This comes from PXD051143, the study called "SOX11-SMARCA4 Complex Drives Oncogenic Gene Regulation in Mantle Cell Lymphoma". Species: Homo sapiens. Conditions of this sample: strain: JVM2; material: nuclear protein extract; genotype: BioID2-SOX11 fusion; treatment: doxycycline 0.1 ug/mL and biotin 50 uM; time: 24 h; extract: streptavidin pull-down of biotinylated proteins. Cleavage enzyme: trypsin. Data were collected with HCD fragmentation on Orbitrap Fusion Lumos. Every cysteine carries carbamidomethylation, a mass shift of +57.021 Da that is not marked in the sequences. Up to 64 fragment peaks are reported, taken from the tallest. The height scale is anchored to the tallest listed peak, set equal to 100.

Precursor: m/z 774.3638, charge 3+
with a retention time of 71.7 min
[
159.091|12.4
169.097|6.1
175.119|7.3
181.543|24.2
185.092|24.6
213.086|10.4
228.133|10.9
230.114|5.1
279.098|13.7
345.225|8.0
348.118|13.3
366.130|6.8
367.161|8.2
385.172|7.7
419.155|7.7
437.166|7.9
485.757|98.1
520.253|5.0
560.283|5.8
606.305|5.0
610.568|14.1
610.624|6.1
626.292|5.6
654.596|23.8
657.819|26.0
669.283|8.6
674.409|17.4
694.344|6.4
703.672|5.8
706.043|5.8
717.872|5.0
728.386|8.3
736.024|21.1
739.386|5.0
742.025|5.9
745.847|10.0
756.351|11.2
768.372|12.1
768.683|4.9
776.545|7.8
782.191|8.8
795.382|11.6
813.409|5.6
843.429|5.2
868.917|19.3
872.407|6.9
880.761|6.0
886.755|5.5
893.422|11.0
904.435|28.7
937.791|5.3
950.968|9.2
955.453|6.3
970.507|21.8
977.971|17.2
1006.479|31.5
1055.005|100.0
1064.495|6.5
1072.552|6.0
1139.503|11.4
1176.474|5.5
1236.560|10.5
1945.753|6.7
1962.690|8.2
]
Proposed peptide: N(deam)PPGFAFVEFEDPRDAADAVR
Match confidence: 95%
Modifications: deamidation on N1; Molecular formula: C104H149N27O34; Error: -2.8 ppm; Matched intensity: 52%; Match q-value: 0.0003; From protein: Serine/arginine-rich splicing factor 3 (SRSF3, P84103); Precursor neutral mass: 2320.070 Da
Matched peaks: [(175.119, "y1"), (185.092, "a2"), (213.086, "b2"), (345.225, "y3"), (367.161, "b4"), (485.757, "y9(2+)"), (520.253, "int(PGFAF)"), (626.292, "int(PRDAAD)"), (703.672, "y19(3+)"), (736.024, "y20(3+)"), (745.847, "y13(2+)"), (795.382, "y14(2+)"), (868.917, "y15(2+)"), (904.435, "y16(2+)"), (970.507, "y9"), (977.971, "y17(2+)"), (1006.479, "y18(2+)"), (1055.005, "y19(2+)"), (1236.560, "b11")]